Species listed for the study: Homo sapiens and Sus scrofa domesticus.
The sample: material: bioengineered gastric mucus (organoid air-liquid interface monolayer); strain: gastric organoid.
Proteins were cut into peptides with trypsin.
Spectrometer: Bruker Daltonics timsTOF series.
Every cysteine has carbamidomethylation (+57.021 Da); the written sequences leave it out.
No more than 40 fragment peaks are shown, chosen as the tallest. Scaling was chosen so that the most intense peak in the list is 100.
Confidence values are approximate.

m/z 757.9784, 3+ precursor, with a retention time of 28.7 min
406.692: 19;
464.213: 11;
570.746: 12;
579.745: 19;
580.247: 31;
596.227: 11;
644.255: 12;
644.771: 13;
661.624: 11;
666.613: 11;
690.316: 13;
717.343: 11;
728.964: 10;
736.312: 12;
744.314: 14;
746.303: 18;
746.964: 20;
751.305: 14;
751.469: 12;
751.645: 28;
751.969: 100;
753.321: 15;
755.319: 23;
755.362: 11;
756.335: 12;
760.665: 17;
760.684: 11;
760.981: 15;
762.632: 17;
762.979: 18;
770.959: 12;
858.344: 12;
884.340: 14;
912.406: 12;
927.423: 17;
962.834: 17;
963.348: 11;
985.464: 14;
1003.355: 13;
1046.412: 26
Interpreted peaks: none made
Leading candidate: no confident match